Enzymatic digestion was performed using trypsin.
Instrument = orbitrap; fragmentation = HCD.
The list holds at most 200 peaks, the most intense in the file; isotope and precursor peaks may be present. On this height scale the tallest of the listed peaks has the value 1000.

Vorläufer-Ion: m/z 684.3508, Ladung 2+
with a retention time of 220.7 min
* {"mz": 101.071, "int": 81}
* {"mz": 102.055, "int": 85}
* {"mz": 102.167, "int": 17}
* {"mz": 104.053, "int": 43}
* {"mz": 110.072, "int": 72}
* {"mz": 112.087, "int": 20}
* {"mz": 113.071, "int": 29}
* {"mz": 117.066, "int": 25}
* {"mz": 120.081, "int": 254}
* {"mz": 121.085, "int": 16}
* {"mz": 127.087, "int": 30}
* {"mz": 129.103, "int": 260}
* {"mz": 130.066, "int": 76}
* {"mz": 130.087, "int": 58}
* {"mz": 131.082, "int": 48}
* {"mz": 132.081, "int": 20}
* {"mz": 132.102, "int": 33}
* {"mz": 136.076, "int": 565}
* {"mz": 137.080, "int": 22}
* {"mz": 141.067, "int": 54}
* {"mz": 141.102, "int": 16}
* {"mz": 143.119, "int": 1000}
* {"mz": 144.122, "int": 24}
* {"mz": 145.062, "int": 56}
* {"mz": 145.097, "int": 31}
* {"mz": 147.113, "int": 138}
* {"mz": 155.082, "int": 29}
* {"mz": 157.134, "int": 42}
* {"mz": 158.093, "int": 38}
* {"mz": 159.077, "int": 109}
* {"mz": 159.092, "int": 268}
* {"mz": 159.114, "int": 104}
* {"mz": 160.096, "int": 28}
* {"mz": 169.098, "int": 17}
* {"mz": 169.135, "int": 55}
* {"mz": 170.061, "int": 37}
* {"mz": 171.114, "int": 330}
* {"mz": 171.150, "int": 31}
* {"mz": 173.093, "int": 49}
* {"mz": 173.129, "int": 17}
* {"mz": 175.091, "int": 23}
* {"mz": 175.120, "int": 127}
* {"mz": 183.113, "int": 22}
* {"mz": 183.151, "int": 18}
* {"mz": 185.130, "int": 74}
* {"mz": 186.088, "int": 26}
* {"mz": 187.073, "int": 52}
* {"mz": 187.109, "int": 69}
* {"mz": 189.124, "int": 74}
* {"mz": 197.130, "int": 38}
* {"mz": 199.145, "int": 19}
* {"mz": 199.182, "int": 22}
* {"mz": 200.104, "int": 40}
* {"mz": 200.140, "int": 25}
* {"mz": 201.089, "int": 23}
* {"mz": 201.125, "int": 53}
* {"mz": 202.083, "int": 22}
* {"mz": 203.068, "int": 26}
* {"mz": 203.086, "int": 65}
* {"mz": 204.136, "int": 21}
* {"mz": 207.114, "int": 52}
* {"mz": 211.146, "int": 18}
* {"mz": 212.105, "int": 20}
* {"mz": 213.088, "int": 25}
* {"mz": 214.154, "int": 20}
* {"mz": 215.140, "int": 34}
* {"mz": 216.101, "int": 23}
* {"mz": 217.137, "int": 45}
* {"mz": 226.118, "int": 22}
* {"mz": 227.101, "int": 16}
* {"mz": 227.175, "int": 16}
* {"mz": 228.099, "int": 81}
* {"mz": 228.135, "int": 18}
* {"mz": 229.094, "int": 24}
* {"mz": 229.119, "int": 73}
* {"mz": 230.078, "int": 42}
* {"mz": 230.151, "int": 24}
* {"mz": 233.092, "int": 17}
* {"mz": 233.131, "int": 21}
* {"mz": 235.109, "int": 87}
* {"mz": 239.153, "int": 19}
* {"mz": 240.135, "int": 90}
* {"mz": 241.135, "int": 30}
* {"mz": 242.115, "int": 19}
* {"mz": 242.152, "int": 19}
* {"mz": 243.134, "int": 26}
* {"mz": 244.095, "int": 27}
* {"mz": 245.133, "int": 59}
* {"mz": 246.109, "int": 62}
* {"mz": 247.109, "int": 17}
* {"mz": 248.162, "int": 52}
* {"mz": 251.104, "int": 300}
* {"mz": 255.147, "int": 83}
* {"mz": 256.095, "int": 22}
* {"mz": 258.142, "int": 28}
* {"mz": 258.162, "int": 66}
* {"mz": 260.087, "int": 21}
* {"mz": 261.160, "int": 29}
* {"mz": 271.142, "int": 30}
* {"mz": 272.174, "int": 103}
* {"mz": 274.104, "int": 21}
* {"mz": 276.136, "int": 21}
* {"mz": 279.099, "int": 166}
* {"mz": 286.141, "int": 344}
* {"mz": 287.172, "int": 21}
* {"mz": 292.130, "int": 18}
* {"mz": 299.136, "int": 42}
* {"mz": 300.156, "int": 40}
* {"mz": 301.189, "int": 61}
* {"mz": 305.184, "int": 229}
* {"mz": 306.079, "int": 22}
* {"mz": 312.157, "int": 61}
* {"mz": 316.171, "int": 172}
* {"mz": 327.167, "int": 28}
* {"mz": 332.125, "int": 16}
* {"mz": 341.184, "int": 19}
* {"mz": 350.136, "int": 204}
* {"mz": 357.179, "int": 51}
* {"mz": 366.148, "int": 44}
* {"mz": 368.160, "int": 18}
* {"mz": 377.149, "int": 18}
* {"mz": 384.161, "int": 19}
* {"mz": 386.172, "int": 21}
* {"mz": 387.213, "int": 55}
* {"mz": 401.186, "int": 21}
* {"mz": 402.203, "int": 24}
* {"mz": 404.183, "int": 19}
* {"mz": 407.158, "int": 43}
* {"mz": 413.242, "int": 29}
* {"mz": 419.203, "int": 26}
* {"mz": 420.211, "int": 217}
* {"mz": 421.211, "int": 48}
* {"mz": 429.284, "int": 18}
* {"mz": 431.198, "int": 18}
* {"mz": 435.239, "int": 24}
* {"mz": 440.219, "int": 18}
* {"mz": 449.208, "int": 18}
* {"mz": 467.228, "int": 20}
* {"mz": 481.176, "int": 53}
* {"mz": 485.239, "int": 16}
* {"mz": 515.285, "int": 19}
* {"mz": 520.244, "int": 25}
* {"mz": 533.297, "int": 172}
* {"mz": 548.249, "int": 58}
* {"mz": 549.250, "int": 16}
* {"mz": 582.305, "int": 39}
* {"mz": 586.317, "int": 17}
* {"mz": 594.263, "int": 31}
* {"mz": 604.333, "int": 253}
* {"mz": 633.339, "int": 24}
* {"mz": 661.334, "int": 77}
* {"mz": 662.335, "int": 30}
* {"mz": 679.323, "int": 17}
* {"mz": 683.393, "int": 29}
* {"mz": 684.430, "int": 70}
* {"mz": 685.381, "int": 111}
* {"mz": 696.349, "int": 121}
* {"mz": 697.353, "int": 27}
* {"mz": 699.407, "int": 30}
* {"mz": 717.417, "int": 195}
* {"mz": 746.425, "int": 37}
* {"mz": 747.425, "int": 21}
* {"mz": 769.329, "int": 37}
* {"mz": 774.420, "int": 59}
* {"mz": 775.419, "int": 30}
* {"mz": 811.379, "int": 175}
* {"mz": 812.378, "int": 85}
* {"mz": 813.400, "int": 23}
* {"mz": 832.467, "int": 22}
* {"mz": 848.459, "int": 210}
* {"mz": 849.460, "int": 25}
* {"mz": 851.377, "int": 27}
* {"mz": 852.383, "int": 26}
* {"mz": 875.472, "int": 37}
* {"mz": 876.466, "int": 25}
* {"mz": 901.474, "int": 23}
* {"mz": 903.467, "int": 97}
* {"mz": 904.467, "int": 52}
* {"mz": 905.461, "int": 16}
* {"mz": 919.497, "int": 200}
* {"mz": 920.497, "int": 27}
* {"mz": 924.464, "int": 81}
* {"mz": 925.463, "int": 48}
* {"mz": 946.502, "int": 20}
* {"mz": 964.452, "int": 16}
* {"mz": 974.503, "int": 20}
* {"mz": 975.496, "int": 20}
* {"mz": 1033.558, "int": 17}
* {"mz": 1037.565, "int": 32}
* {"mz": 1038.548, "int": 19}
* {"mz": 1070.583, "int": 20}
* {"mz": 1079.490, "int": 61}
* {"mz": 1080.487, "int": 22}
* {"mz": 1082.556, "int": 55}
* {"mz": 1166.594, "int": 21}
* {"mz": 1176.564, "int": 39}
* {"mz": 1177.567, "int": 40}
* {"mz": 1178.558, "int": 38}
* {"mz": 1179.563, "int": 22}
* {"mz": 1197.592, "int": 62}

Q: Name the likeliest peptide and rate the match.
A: GIDYAMLALDGTK, 0.99

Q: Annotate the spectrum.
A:
* 143.12 = a2
* 136.08 = imm Y
* 286.14 = b3
* 171.11 = b2
* 251.10 = int. DY-28
* 129.10 = y1-18
* 604.33 = y6
* 305.18 = y3
* 420.21 = y4
* 848.46 = y8
* 350.14 = int. DYA
* 919.50 = y9
* 717.42 = y7
* 533.30 = y5
* 316.17 = int. AML
* 279.10 = int. DY
* 147.11 = y1
* 159.08 = int. GT
* 235.11 = int. YA
* 185.13 = int. LA
* 229.12 = int. ID
* 203.09 = int. AM
* 1197.59 = y11
* 245.13 = int. ML
* 130.09 = y1-17
* 1082.56 = y10
* 141.07 = int. GT-18
* 481.18 = int. DYAM
* 201.13 = int. ID-28
* 207.11 = int. YA-28
* 248.16 = y2
* 357.18 = int. ALDG
* 421.21 = a4
* 131.08 = int. GT-28
* 217.14 = int. ML-28
* 366.15 = int. YAM
* 104.05 = imm M
* 157.13 = int. LA-28
* 300.16 = int. ALD
* 699.41 = y7-18
* 413.24 = int. LALD
* 920.50 = y9 M+1
* 849.46 = y8 M+1
* 520.24 = b5
* 230.15 = y2-18
* 144.12 = a2 M+1
* 402.20 = y4-18
* 175.09 = int. AM-28
* 137.08 = imm Y M+1
* 256.10 = int. DGT-18
* 287.17 = y3-18
* 274.10 = int. DGT
* 515.29 = y5-18
* 449.21 = b4
* 431.20 = b4-18
* 586.32 = y6-18

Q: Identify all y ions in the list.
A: y1, y2, y3, y4, y5, y6, y7, y8, y9, y10 and y11.

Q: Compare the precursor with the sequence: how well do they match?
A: The theoretical m/z is 684.3474, which gives an error of +5.0 ppm.

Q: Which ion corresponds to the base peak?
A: m/z 143.119 is labelled a2, which refers to the first 2 residues (GI), charge 1+, minus CO.